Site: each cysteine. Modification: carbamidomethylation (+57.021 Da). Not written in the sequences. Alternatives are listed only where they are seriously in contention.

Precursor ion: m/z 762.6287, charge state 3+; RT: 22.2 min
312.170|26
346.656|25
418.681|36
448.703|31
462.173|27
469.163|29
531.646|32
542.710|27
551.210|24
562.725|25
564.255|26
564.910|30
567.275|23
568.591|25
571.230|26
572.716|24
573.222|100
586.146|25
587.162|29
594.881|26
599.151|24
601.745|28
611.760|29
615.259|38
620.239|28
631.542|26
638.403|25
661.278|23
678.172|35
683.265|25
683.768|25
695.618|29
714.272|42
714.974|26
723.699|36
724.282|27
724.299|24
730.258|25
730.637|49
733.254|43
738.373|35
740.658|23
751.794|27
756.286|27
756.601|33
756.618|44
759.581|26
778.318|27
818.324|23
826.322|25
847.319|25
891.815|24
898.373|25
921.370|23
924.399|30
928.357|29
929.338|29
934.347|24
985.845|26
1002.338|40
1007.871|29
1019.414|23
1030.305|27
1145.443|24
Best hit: NM[Oxidation]GGPYGGGNYGPGGSGGSGGY[Phospho]GGR - tentative; alternatively NM[Oxidation]GGPYGGGNYGPGGSGGS[Phospho]GGYGGR - speculative
The site of the modification is ambiguous.
Observed mass: 2284.864 Da
Matched peaks (best match):
- 573.22: y13^2
- 601.75: y14^2
- 683.27: y15^2
- 683.77: y15^2 iso1
- 733.25: y7
- 756.62: precursor-H2O^3
- 847.32: y9
- 921.37: b10
- 934.35: y10
- 1145.44: y13

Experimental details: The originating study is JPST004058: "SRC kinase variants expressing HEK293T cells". Source organism: Homo sapiens. Conditions of this sample: strain: HEK293T; material: cell lysate; extract: TiO2 phosphopeptide enrichment. The digesting enzyme was trypsin.